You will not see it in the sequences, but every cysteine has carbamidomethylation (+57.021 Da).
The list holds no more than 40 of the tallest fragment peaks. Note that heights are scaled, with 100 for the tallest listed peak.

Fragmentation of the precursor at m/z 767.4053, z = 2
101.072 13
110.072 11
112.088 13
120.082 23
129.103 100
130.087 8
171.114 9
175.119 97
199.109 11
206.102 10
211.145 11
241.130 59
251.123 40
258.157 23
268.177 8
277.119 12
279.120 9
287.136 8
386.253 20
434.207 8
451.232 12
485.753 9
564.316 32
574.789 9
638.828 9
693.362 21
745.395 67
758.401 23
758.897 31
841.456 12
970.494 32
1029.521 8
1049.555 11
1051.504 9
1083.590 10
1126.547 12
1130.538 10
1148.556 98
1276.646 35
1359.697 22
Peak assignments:
immonium Q 101.07
immonium R-NH3 112.09
immonium F 120.08
int PT-CO 171.11
y1 175.12
int PT 199.11
b2-NH3 241.13
b2 258.16
int FE 277.12
y2-NH3 287.14
b3 386.25
y3-NH3 434.21
y3 451.23
b8++ 485.75
y4 564.32
y9++ 574.79
y10++ 638.83
y5 693.36
precursor-H2O++ 758.40
precursor-NH3++ 758.90
b7 841.46
b8 970.49
y8 1051.50
b9 1083.59
y9-H2O 1130.54
y9 1148.56
y10 1276.65
b11 1359.70
Best match: TRKPTQEEIFER
Match confidence: 99%
Modified residues: none
Chemical formula: C66H108N20O22
Theoretical neutral mass: 1532.7947 Da
Explained intensity: 70%
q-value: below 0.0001
Protein match: Large ribosomal subunit protein uL22m (mrpl22, Q7S5N0)
Observed mass: 1532.796 Da
Residues the ladder does not order: T1-R2, T5-E7, F10-E11

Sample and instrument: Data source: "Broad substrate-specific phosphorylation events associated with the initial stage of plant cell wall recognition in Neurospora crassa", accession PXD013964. The sample was sourced from Neurospora crassa. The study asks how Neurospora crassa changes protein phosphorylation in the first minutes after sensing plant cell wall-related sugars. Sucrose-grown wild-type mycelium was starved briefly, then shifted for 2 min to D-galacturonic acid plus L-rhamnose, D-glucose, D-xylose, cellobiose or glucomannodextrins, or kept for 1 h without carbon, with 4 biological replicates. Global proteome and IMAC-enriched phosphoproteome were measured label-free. Experimental condition: strain: FGSC 2489; genotype: wild type; medium: Vogel's salts, pre-grown on 2% sucrose; treatment: cellobiose; dose: 0.5%; time: 2 minute. Proteolysis was carried out with trypsin. Acquisition instrument: Q Exactive.